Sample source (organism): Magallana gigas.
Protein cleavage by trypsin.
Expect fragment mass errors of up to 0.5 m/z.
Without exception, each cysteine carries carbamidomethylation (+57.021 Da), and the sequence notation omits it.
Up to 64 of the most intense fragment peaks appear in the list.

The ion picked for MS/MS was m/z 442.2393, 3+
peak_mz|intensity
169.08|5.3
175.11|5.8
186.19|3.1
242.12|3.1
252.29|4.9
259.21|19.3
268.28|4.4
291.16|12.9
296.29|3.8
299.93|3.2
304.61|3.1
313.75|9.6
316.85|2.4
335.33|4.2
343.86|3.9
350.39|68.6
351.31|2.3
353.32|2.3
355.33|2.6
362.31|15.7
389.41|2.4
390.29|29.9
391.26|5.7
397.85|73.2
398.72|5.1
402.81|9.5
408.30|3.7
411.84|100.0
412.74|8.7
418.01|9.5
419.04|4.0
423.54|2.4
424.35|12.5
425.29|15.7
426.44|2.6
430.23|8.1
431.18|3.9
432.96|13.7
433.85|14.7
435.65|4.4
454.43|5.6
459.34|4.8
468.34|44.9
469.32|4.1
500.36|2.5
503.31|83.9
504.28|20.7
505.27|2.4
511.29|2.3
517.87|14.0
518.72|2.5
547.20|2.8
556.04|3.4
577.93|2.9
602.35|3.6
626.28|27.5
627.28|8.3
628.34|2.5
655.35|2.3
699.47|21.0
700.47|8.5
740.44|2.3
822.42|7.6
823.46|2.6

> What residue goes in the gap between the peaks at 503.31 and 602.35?
The distance between the peaks is 99.04, which fits the residue mass of valine (V), 99.07.

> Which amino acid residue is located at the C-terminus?
K, lysine.

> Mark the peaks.
291.16 [y3] | 313.75 [b6^2+] | 350.39 [y7^2+] | 362.31 [b7^2+] | 390.29 [y4] | 402.81 [b8-18^2+ or y12-18^3+] | 411.84 [b8^2+] | 430.23 [y8^2+] | 468.34 [b9^2+] | 503.31 [y5] | 504.28 [y5 M+1] | 517.87 [b10^2+] | 602.35 [y6] | 626.28 [b6] | 627.28 [b6 M+1] | 699.47 [y7] | 700.47 [y7 M+1] | 822.42 [b8] | 823.46 [b8 M+1]

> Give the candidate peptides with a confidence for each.
TLHGGCPVLVGSK (prob. 99%)

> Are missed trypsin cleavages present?
No missed sites.

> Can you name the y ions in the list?
y3, y4, y5, y6, y7 and y8.

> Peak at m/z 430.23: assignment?
The ion y8^2+ accounts for m/z 430.23: the last 8 residues (CPVLVGSK), charge 2+.